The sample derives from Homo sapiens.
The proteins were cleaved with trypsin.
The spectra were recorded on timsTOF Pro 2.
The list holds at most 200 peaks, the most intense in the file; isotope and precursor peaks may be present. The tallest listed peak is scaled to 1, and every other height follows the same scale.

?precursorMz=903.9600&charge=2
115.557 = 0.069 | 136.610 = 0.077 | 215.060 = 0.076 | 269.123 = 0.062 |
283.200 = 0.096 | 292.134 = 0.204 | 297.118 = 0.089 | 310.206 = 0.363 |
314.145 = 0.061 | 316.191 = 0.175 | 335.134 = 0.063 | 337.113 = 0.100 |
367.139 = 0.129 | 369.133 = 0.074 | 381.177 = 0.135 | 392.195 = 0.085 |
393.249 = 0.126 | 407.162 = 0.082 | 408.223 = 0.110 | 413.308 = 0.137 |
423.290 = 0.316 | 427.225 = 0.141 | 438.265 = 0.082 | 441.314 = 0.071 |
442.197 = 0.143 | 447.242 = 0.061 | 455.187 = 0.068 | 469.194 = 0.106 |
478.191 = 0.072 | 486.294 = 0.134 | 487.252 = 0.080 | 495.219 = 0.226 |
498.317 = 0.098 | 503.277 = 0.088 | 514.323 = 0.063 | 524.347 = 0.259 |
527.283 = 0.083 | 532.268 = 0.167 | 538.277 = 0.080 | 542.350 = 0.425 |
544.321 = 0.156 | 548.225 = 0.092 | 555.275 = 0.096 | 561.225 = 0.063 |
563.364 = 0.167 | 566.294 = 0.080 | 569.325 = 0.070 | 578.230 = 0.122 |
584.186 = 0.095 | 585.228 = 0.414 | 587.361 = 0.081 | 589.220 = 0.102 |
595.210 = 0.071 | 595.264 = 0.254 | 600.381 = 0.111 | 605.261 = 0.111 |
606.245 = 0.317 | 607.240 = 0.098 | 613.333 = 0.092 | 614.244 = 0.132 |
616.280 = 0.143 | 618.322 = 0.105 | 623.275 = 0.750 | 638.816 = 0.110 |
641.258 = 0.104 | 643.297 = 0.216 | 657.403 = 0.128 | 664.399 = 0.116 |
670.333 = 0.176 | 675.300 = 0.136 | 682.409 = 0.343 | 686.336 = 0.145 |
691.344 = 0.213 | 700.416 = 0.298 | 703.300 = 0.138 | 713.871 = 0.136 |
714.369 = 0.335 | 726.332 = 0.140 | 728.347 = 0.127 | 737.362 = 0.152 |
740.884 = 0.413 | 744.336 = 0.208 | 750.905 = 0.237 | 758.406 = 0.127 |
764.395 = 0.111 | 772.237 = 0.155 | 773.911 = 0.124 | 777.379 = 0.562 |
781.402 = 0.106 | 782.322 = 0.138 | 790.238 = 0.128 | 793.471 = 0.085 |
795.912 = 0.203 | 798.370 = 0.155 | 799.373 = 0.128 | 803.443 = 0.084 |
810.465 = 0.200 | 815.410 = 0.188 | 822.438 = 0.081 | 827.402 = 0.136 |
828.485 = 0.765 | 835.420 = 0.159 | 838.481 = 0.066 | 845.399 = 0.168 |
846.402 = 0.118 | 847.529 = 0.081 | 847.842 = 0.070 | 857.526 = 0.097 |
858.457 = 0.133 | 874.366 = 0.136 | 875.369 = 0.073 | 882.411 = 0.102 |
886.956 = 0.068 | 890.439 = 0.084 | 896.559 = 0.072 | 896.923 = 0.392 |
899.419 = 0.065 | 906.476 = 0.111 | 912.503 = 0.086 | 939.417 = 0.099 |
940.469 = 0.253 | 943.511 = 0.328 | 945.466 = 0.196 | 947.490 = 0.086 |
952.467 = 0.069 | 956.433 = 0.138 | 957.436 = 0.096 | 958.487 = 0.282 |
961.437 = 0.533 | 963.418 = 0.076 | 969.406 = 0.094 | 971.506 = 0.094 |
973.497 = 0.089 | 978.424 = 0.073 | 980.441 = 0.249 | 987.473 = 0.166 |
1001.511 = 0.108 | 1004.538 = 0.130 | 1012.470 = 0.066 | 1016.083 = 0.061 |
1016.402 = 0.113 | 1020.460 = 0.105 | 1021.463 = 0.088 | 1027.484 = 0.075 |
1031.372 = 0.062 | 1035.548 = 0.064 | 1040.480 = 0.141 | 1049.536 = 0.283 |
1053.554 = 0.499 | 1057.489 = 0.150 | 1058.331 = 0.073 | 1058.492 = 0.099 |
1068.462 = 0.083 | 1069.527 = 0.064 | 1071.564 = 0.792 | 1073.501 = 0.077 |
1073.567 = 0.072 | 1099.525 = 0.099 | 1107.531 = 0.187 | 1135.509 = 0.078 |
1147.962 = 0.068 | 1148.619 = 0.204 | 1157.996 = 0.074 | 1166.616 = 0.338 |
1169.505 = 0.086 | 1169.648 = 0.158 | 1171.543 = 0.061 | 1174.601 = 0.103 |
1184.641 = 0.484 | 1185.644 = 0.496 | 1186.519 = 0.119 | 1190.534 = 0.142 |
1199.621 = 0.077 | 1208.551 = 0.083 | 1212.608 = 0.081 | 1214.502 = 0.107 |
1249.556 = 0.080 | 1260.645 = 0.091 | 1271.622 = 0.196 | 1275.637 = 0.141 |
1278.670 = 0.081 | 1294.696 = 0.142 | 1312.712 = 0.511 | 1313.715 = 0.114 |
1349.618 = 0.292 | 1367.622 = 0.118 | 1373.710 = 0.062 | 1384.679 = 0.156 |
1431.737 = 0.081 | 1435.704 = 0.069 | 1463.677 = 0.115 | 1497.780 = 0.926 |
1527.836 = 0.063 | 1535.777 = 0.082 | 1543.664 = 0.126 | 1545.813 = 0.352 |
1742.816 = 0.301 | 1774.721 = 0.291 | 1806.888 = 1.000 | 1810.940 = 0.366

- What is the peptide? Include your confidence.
  IITITGTQDQIQNAQY (almost certain, 99%)

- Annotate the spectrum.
  1497.780 (b14); 1071.564 (b10); 828.485 (b8); 623.275 (y5); 961.437 (y8-H2O); 1312.712 (b12); 1053.554 (b10-H2O); 1185.644 (b11+i); 1184.641 (b11); 542.350 (b5); 310.206 (b3-H2O); 682.409 (b7-H2O); 1166.616 (b11-H2O); 943.511 (b9); 606.245 (y5-NH3); 423.290 (b4-H2O); 700.416 (b7); 1349.618 (y12-NH3); 524.347 (b5-H2O); 495.219 (y4); 810.465 (b8-H2O); 1190.534 (y10-H2O); 1294.696 (b12-H2O); 427.225 (internal-IQNA); 413.308 (a4); 381.177 (y3); 1313.715 (b12+i); 1208.551 (y10); 478.191 (y4-NH3); 441.314 (b4); 314.145 (internal-QNA)